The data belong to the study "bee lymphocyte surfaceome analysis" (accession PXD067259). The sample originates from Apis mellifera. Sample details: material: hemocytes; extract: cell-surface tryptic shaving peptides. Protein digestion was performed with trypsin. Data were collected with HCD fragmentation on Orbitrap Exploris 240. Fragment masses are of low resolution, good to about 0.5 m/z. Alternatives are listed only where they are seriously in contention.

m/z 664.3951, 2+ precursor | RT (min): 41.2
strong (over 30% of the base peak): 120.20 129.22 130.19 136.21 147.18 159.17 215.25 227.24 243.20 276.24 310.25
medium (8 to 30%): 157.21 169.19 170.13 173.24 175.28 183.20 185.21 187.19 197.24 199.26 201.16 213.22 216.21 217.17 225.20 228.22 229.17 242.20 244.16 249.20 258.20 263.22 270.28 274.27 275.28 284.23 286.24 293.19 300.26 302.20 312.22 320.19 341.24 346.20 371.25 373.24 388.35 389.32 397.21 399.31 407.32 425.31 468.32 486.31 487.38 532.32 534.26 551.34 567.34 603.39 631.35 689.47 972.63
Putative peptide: ELISVDAIVIQK
Confidence: 99%
Calculated mass: 1326.7759 Da
Error: -0.2 ppm
Intensity explained: 30%
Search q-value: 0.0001
Protein: Large ribosomal subunit protein bL21m (LOC725201, A0A7M7FZ82)
Location: 151-162
Species: Apis mellifera
Observed mass: 1326.776 Da
Peak annotations: y1-H2O+ at 129.22, y1-NH3+ at 130.19, y1+ at 147.18, a2+ at 215.25, b2-H2O+ at 225.20, b2+ at 243.20, y2-NH3+ at 258.20, y2+ at 275.28, y3-NH3+ at 371.25, y3+ at 388.35, b4-H2O+ at 425.31, y4+ at 487.38, y9+ at 972.63